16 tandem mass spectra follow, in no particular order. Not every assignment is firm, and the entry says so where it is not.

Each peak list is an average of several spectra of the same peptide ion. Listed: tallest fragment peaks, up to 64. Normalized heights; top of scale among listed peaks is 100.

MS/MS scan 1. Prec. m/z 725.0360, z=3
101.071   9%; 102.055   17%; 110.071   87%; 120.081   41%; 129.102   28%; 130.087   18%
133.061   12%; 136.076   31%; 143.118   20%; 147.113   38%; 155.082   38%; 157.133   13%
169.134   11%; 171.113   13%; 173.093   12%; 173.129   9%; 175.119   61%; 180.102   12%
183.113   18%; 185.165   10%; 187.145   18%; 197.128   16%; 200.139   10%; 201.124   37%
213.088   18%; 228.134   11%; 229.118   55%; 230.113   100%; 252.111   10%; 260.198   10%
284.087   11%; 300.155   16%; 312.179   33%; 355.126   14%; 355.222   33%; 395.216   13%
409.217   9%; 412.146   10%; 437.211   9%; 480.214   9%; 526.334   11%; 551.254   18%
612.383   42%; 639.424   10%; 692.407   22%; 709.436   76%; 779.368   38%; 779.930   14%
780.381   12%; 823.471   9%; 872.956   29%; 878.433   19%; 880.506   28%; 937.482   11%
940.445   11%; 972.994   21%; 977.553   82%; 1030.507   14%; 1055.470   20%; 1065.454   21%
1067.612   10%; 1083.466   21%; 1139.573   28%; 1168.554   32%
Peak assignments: y1 = 175.119, y5 = 612.383, y6 = 709.436, y6^2 = 355.222, y8 = 880.506, y9 = 977.553, y16^2 = 872.956, y17^2 = 937.482, y18^2 = 972.994, y19^2 = 1030.507, b2 = 229.118, b3 = 300.155, b10 = 1083.466, y6-17 = 692.407, b10-18 = 1065.454, a2 = 201.124, a10 = 1055.470, imm(E) = 102.055
Peptide candidates:
1) LDAEGETMLTIPGNPPNLLR with a sodium ion in place of a proton (+21.982 Da) (unlocalised) - 99%

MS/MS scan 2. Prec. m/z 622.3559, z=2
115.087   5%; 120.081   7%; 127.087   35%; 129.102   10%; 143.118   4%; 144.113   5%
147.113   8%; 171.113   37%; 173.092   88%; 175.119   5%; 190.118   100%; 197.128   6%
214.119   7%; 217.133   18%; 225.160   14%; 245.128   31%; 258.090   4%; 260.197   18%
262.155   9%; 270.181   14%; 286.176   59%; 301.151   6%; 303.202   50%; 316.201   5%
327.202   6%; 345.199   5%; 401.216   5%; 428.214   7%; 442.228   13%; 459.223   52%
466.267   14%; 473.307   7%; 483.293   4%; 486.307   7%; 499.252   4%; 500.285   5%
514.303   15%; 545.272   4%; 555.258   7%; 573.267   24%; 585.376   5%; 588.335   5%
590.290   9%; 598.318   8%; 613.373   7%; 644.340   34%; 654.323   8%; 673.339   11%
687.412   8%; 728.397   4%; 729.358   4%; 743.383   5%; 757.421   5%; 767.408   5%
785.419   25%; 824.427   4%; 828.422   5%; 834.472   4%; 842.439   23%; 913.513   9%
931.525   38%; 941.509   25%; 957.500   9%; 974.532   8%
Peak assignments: y1 = 190.118, y2 = 303.202, y9 = 974.532, b2 = 171.113, b3 = 270.181, b5 = 514.303, b6 = 613.373, b7 = 728.397, b8 = 785.419, b9 = 842.439, b10 = 941.509, y1-17 = 173.092, y2-17 = 286.176, y9-17 = 957.500, b8-18 = 767.408, b9-18 = 824.427, a2 = 143.118, a5 = 486.307, a6 = 585.376, a8 = 757.421, a10 = 913.513, int(VP) = 197.128, int(GGV) = 214.119, int(PF-28) = 217.133, int(PF) = 245.128, int(GGVI) = 327.202, int(GVPF) = 401.216, int(PFVD) = 459.223, int(PFVDGG) = 573.267, imm(F) = 120.081
Peptide candidates:
1) IGVPFVDGGVIK[Carbamyl] - 90%
2) [Carbamyl]-IGVPFVDGGVIK - 5%
The site of the modification is ambiguous.
Monoisotopic mass: 1242.6972 Da; Bonds covered: 9 of 11

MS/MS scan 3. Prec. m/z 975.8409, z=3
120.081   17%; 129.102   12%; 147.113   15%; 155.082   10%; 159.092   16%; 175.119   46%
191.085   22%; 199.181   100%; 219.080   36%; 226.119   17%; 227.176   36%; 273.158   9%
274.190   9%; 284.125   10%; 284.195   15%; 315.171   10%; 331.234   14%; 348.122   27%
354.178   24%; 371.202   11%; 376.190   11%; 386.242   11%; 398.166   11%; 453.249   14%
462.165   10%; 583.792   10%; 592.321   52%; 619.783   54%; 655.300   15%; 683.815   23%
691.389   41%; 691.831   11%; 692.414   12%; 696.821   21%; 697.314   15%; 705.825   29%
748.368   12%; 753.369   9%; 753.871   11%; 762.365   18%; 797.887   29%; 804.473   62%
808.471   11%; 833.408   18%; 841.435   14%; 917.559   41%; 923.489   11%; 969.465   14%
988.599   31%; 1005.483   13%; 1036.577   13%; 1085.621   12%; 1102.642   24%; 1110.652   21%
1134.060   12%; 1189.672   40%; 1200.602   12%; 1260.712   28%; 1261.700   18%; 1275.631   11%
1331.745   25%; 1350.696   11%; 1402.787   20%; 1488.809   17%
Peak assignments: y1 = 175.119, y2 = 274.190, y5 = 592.321, y6 = 691.389, y7 = 804.473, y8 = 917.559, y9 = 988.599, y10 = 1102.642, y11 = 1189.672, y12 = 1260.712, y13 = 1331.745, y14 = 1402.787, b2 = 227.176, b3 = 284.195, y3-17 = 371.202, a2 = 199.181, int(IGSG) = 315.171, imm(F) = 120.081, y12 iso1 = 1261.700
Peptide candidates:
1) IIGSGVGGITETDATLAAASNAILVGFNVR, carrying a potassium ion in place of a proton (+37.956 Da) at an undetermined site - 99%

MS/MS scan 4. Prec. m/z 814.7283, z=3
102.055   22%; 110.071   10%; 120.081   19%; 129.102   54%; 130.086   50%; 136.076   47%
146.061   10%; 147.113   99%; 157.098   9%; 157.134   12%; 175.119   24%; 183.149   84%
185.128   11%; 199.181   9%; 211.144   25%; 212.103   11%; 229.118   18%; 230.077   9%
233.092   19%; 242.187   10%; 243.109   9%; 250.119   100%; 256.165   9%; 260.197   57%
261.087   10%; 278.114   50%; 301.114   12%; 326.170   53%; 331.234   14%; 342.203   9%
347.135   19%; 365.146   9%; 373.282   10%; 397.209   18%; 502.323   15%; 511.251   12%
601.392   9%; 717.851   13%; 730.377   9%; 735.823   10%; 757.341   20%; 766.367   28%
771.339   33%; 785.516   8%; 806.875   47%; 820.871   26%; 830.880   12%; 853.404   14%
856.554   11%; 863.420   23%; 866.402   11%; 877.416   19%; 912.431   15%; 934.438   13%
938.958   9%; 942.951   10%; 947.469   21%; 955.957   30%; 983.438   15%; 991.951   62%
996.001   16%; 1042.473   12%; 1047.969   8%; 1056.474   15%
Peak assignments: y1 = 147.113, y2 = 260.197, y3 = 331.234, y18^2 = 947.469, y19^2 = 996.001, b2 = 278.114, b3 = 365.146, y1-18 = 129.102, y1-17 = 130.086, y2-18 = 242.187, y18-17^2 = 938.958, b2-17 = 261.087, b3-18 = 347.135, a2 = 250.119, imm(E) = 102.055, imm(F) = 120.081, imm(Y) = 136.076
Peptide candidates:
1) NYSSPPNFGAQVVAAVLNDEALK + a potassium ion in place of a proton (+37.956 Da) (site open) - 90%

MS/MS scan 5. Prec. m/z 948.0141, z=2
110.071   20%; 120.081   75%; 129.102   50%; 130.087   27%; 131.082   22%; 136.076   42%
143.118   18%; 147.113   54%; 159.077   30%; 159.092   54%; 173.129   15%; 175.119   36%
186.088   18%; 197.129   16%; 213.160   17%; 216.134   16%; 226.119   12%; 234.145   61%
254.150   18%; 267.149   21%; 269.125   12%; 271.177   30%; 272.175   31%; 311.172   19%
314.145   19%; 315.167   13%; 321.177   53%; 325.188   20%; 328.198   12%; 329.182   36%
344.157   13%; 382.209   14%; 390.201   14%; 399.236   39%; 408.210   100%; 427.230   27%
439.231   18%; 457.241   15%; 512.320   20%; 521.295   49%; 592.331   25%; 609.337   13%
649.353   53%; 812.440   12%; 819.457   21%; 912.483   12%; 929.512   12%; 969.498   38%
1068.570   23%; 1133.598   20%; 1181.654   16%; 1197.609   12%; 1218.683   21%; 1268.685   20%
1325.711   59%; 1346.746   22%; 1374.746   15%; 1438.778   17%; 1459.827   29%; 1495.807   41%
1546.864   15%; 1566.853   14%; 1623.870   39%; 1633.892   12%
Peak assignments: y10 = 912.483, y11 = 969.498, y12 = 1068.570, y13 = 1181.654, y14 = 1268.685, y15 = 1325.711, y16 = 1438.778, y17 = 1495.807, y18 = 1566.853, y19 = 1623.870, y19^2 = 812.440, b2 = 159.077, b4 = 329.182, b6 = 457.241, b3-18 = 254.150, b4-18 = 311.172, b5-18 = 382.209, b6-18 = 439.231, b8-18 = 609.337, a2 = 131.082, int(GAG) = 186.088, int(GLGS) = 315.167
Peptide candidates:
1) SAIGAGLGSLVGAGIGALSSSK plus a sodium ion in place of a proton (+21.982 Da), site not determined - 99%

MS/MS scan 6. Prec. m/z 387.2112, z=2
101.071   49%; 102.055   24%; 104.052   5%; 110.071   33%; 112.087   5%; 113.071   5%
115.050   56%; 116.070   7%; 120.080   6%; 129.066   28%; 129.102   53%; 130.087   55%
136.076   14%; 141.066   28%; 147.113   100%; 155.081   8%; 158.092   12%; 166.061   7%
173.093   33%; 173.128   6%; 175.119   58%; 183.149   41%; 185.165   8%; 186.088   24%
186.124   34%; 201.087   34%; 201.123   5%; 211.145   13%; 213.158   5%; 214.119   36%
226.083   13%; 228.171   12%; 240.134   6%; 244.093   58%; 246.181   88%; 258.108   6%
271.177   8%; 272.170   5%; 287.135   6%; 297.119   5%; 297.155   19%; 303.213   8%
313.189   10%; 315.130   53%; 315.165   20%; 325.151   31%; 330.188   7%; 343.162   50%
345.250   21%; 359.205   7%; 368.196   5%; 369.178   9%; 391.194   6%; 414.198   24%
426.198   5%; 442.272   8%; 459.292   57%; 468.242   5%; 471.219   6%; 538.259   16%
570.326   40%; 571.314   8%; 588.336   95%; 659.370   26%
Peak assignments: y1 = 147.113, y2 = 246.181, y3 = 345.250, y4 = 459.292, y5 = 588.336, y6 = 659.370, y6^2 = 330.188, b2 = 115.050, b3 = 186.088, b4 = 315.130, y1-18 = 129.102, y1-17 = 130.087, y2-18 = 228.171, y5-18 = 570.326, y5-17 = 571.314, b4-18 = 297.119, a3 = 158.092, a4 = 287.135, int(GA-28) = 101.071, int(GA) = 129.066, int(AE-28) = 173.093, int(NV-28) = 186.124, int(AE) = 201.087, int(NV) = 214.119, int(EN-18) = 226.083, int(EN) = 244.093, int(GAE) = 258.108, int(NVV) = 313.189, int(ENV-18) = 325.151, int(ENV) = 343.162, int(AENV) = 414.198, imm(E) = 102.055
Peptide candidates:
1) GGAENVVK - 99%
Monoisotopic mass: 772.4079 Da; Bonds covered: 6 of 7

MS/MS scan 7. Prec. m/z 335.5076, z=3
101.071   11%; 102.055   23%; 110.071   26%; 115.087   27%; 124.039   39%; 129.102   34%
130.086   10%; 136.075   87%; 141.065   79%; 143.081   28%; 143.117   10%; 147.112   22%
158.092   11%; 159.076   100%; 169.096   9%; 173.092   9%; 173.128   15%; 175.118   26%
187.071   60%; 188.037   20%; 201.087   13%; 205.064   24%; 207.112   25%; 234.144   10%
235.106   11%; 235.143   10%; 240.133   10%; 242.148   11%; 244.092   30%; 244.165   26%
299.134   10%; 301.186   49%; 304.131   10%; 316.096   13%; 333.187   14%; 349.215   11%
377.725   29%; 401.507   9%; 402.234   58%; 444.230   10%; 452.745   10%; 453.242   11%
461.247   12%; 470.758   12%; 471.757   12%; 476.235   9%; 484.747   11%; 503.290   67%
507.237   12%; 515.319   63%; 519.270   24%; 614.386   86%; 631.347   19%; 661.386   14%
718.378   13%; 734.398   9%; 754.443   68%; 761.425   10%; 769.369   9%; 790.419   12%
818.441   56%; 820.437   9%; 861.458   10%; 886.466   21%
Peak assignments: y1 = 147.112, y2 = 244.165, y3 = 301.186, y4 = 402.234, y5 = 515.319, y6 = 614.386, y7 = 761.425, y8 = 818.441, b2 = 187.071, b3 = 244.092, y1-18 = 129.102, y1-17 = 130.086, y8-64 = 754.443, a2 = 159.076, int(GM[Oxidation]V) = 304.131, int(M[Oxidation]VLT) = 461.247, imm(E) = 102.055
Peptide candidates:
1) GEGM[Oxidation]VLTGPK - 99%
Monoisotopic mass: 1003.5008 Da; Bonds covered: 8 of 9

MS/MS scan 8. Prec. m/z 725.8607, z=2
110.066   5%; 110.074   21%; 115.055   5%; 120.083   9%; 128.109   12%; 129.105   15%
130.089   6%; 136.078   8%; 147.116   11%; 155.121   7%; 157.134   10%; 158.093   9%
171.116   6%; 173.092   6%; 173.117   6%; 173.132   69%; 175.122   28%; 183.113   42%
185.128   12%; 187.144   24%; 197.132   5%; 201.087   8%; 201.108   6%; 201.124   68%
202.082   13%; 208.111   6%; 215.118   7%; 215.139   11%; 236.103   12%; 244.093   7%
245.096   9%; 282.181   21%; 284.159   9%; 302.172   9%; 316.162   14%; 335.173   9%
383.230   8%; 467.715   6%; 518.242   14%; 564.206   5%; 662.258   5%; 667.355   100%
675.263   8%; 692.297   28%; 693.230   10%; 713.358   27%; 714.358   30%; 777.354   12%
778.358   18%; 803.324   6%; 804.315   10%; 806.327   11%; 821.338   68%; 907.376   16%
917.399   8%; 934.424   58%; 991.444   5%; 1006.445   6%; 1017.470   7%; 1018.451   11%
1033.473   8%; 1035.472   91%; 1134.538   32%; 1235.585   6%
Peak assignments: y1 = 147.116, b2 = 201.124, y1-18 = 129.105, y1-17 = 130.089, y8-17 = 1033.473, y9-17 = 1134.538, b2-18 = 183.113, b3-18 = 282.181, b4-18 = 383.230, a2 = 173.132, int(TVT-18) = 284.159, int(TVT) = 302.172
Peptide candidates:
1) VTVTLEC[Carbamidomethyl]QRC[Carbamidomethyl]GK - 60%
2) another sequence or form - 40%

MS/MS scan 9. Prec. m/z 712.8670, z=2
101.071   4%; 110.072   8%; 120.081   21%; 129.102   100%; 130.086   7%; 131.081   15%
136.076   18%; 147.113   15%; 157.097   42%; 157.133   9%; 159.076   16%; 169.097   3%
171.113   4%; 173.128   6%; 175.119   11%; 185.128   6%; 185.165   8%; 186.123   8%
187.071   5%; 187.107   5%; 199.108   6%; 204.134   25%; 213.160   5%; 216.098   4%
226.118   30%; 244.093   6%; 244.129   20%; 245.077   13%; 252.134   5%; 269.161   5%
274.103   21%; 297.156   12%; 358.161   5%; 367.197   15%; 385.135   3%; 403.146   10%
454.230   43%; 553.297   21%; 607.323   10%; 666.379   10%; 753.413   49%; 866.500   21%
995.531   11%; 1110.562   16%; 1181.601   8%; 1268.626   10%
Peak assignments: y1 = 147.113, y2 = 204.134, y3 = 367.197, y4 = 454.230, y5 = 553.297, y6 = 666.379, y7 = 753.413, y8 = 866.500, y9 = 995.531, y10 = 1110.562, y11 = 1181.601, y12 = 1268.626, b2 = 157.097, b3 = 244.129, y1-17 = 130.086, y2-18 = 186.123, y2-17 = 187.107, b3-18 = 226.118, b4-18 = 297.156, a2 = 129.102, int(SA-28) = 131.081, int(SA) = 159.076, int(IV-28) = 185.165, int(AD) = 187.071, int(IV) = 213.160, int(DQ[Deamidated]) = 245.077, int(SAD) = 274.103, int(DQ[Deamidated]I) = 358.161, int(SADQ[Deamidated]) = 403.146, imm(Y) = 136.076
Peptide candidates:
1) GVSADQ[Deamidated]ISIVSYGK - 99%
Monoisotopic mass: 1423.7195 Da; Bonds covered: 12 of 13

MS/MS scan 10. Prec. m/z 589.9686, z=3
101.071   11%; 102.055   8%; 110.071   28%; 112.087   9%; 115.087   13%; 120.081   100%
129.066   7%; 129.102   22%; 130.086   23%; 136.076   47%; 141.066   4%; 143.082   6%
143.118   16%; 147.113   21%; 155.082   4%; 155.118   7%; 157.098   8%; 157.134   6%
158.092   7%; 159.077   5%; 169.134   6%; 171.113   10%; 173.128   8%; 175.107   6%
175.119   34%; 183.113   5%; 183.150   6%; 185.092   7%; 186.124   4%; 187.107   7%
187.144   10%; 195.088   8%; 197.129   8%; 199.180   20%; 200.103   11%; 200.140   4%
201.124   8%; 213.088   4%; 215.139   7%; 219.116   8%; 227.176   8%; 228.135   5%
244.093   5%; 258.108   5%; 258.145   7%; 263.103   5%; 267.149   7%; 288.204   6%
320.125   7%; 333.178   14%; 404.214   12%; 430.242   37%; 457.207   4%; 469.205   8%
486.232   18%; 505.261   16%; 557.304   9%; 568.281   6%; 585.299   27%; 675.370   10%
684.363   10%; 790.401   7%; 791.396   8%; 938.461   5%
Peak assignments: y1 = 147.113, y3 = 333.178, y4 = 404.214, y5 = 505.261, y7 = 675.370, y8 = 790.401, b2 = 186.124, b5 = 486.232, b6 = 585.299, b7 = 684.363, y1-18 = 129.102, y1-17 = 130.086, y2-18 = 258.145, b5-17 = 469.205, b6-17 = 568.281, a6 = 557.304, int(GN[Deamidated]A) = 244.093, int(AGE) = 258.108, int(FDG) = 320.125, imm(E) = 102.055, imm(F) = 120.081
Peptide candidates:
1) KGN[Deamidated]ANVVFFDGITAGEK - 70%
2) KGNAN[Deamidated]VVFFDGITAGEK - 30%
The site of the modification is ambiguous.

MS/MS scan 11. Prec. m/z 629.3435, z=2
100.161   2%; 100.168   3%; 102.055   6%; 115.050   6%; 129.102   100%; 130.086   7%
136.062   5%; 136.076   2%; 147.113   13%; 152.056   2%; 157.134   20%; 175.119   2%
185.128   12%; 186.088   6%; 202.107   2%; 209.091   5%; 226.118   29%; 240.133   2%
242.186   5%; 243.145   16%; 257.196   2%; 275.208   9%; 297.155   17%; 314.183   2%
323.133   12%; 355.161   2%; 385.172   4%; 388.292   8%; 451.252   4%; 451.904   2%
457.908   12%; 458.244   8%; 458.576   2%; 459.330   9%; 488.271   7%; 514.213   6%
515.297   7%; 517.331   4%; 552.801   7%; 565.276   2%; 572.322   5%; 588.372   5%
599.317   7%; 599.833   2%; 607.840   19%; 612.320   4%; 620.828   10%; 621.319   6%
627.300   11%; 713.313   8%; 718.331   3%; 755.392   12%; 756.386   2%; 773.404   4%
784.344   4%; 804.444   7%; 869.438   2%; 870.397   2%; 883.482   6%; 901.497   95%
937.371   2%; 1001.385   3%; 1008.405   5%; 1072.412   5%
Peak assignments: y1 = 147.113, y2 = 275.208, y3 = 388.292, y4 = 517.331, y7 = 804.444, y8 = 901.497, y8^2 = 451.252, y9^2 = 515.297, y10^2 = 572.322, b1 = 115.050, b8 = 870.397, y1-18 = 129.102, y1-17 = 130.086, y2-18 = 257.196, y8-18 = 883.482, precursor-17^2 = 620.828, int(PSAE) = 385.172, int(PSAEE) = 514.213, int(PSAEEL) = 627.300, imm(E) = 102.055, precursor-17^2 iso1 = 621.319
Peptide candidates:
1) [Carbamyl]-ANKPSAEELKK - 99%
Monoisotopic mass: 1256.6725 Da; Bonds covered: 8 of 10

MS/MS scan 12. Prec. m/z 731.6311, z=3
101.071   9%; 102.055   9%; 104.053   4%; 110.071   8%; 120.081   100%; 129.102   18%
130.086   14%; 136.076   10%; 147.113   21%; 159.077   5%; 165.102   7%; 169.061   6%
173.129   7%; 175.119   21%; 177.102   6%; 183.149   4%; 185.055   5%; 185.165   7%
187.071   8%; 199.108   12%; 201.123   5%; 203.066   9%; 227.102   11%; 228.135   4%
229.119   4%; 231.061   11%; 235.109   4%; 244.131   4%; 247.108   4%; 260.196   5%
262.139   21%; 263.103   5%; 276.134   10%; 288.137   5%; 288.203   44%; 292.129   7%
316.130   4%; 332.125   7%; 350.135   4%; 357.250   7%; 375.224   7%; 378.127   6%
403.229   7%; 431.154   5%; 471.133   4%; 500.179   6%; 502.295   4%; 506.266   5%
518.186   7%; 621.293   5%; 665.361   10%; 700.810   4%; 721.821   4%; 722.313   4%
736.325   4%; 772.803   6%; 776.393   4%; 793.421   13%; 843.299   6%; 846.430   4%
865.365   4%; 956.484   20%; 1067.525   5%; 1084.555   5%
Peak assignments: y1 = 147.113, y2 = 262.139, y3 = 375.224, y4 = 506.266, y5 = 621.293, y6 = 736.325, y7 = 865.365, y13^2 = 772.803, b2 = 187.071, y1-18 = 129.102, y1-17 = 130.086, y2-18 = 244.131, b2-18 = 169.061, b3-18 = 316.130, b4-18 = 431.154, b5-18 = 518.186, a1 = 102.055, a2 = 159.077, int(FDS-18) = 332.125, int(FDS) = 350.135, imm(Q) = 101.071, imm(M) = 104.053, imm(F) = 120.081
Peptide candidates:
1) EGFDSLPESSEQEDDMLDK, carrying a sodium ion in place of a proton (+21.982 Da) at an undetermined site - 99%

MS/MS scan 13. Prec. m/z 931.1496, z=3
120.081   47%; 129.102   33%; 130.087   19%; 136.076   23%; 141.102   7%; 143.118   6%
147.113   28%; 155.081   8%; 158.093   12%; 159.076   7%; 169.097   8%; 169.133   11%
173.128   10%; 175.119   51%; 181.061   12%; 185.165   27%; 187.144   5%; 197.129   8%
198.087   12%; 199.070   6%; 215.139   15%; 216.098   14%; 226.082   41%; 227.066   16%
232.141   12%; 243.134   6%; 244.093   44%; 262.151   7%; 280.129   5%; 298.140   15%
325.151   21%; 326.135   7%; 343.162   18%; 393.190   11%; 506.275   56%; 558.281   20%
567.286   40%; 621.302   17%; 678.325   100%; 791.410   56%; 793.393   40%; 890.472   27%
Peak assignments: y1 = 175.119, y2 = 262.151, y3 = 393.190, y4 = 506.275, y5 = 621.302, y6 = 678.325, y7 = 791.410, y8 = 890.472, y10^2 = 567.286, b2 = 197.129, y1-17 = 158.093, y10-18^2 = 558.281, a2 = 169.133, int(AS) = 159.076, int(GAS-18) = 198.087, int(GAS) = 216.098, int(QD) = 244.093, int(QDV) = 343.162, imm(Y) = 136.076
Peptide candidates:
1) VPM[Oxidation]NIVAQRYGASVRQDVLGDLMSR - 90%
Monoisotopic mass: 2790.4269 Da; Bonds covered: 10 of 24

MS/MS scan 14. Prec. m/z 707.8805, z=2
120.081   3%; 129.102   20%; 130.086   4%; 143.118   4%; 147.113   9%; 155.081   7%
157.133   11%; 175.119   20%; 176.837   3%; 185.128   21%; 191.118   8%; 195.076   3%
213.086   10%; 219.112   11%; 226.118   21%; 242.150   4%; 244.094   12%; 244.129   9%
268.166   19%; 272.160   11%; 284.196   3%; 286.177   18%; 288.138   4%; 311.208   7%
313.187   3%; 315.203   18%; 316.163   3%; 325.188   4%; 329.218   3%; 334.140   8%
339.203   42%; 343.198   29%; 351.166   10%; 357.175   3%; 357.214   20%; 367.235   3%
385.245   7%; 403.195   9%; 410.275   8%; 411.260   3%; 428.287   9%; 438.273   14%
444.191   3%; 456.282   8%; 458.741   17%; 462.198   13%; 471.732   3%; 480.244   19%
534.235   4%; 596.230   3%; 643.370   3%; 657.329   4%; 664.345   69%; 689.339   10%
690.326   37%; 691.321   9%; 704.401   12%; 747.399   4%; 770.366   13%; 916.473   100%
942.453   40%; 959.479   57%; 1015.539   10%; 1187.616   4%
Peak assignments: y1 = 147.113, y6 = 747.399, y8 = 959.479, y8^2 = 480.244, b2 = 185.128, b3 = 286.177, b4 = 357.214, b5 = 456.282, y1-18 = 129.102, y1-17 = 130.086, y3-18 = 329.218, y8-17 = 942.453, y8-17^2 = 471.732, b3-18 = 268.166, b4-18 = 339.203, b5-18 = 438.273, a2 = 157.133, a5 = 428.287, int(ATA-18) = 226.118, int(ATA) = 244.129, int(TAV) = 272.160, int(ATAV) = 343.198
Peptide candidates:
1) IATAVPDK[Carbamyl]NDTVK - 99%
Monoisotopic mass: 1413.7464 Da; Bonds covered: 6 of 12

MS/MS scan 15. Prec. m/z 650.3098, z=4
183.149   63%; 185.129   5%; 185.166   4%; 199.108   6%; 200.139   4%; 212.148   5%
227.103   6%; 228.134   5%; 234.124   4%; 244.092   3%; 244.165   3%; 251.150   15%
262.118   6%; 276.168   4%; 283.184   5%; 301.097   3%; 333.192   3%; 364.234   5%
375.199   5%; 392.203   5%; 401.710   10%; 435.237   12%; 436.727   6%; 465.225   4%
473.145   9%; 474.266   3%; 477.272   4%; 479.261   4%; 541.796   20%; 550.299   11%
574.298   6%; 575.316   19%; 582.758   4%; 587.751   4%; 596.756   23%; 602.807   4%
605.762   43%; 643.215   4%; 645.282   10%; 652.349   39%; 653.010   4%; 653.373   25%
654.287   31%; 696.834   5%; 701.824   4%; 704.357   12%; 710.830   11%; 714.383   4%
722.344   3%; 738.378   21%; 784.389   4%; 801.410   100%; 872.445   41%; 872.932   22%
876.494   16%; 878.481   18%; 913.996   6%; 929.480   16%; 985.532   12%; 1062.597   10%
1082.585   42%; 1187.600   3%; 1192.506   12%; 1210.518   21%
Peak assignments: y3 = 375.199, y4 = 474.266, y5 = 575.316, y6 = 704.357, y7 = 801.410, y8 = 872.445, y8^2 = 436.727, y9 = 985.532, y10 = 1082.585, y10^2 = 541.796, b2 = 251.150, b3 = 364.234, b4 = 479.261, b5 = 550.299, y7-17 = 784.389, y7-18^2 = 392.203
Peptide candidates:
1) IHLDASMSC[Carbamidomethyl]ADDSIPLAPETVAER - 99%
Monoisotopic mass: 2597.2102 Da; Bonds covered: 12 of 23

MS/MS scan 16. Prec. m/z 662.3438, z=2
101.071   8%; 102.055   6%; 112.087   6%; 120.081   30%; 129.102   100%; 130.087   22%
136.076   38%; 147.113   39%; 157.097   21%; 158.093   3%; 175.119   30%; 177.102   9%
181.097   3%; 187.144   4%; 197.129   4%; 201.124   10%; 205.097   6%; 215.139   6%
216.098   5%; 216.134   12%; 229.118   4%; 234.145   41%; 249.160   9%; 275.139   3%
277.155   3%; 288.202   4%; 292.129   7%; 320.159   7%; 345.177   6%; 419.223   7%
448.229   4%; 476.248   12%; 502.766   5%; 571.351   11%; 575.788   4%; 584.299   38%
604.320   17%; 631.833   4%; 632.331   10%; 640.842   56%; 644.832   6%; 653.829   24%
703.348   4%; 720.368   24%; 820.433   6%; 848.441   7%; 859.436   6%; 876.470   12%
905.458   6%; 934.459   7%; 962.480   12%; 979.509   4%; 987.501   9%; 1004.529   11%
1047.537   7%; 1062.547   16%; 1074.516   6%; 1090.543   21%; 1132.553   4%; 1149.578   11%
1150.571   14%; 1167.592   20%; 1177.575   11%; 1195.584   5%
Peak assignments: y1 = 147.113, y2 = 234.145, y4 = 419.223, y5 = 476.248, y7 = 720.368, y8 = 876.470, y9 = 1004.529, y9^2 = 502.766, y10 = 1167.592, y10^2 = 584.299, b1 = 157.097, b2 = 320.159, b4 = 604.320, b6 = 848.441, b7 = 905.458, b8 = 962.480, b9 = 1090.543, b10 = 1177.575, y1-17 = 130.087, y2-18 = 216.134, y3-17 = 345.177, y7-17 = 703.348, y8-17 = 859.436, y9-17 = 987.501, y10-18 = 1149.578, y10-17 = 1150.571, y10-17^2 = 575.788, a1 = 129.102, a9 = 1062.547, precursor-17^2 = 653.829, int(FG-28) = 177.102, int(FG) = 205.097, int(QS) = 216.098, int(YQ) = 292.129, int(YQR) = 448.229, imm(Q) = 101.071, imm(R-17) = 112.087, imm(F) = 120.081, imm(Y) = 136.076
Peptide candidates:
1) [Carbamyl]-IYQRPFGGQSK - 99%
Monoisotopic mass: 1322.6731 Da; Bonds covered: 9 of 10

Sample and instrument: The origin of the sample is Escherichia coli. Precursors were fragmented using HCD.